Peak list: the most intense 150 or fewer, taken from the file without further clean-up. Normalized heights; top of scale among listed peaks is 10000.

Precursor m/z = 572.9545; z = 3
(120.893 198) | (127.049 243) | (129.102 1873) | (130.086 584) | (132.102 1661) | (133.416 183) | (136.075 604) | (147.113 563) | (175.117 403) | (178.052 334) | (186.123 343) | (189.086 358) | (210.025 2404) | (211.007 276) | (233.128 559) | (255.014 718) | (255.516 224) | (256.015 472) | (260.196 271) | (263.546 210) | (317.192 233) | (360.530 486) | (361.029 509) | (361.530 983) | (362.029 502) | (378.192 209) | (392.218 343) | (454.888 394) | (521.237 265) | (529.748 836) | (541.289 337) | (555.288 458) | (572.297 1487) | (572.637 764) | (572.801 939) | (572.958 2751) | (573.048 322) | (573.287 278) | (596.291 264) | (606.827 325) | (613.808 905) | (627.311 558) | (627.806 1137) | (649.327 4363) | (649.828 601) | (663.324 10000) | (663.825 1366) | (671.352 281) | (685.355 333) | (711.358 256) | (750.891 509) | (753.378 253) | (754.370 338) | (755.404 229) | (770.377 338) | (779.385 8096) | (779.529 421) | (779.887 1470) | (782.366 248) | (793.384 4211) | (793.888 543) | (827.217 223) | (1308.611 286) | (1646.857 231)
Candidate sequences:
1) SEEERAAERPVAPYL (probable)
Molecular formula: C74H117N21O26
Calculated mass: 1715.8479 Da
Precursor error: -3.6 ppm
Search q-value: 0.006
Observed mass: 1715.842 Da
Peaks accounted for: 663.32 (b(12)^2) | 793.38 (b(14)^2) | 572.96 (precursor^3) | 132.10 (y(1)) | 663.83 (b(12)^2+i) | 627.81 (b(11)^2) | 529.75 (b(9)^2) | 136.08 (imm Y) | 793.89 (b(14)^2+i) | 750.89 (y(13)^2) | 189.09 (a(2)) | 392.22 (y(3)) | 1308.61 (b(12)-NH3) | 521.24 (b(9)-NH3^2)

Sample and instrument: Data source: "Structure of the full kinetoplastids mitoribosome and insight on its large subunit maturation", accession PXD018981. Species listed for the study: Leishmania tarentolae and Trypanosoma cruzi cruzi. Peptides were generated by digestion with trypsin. The mass spectrometer used for acquisition was Q Exactive.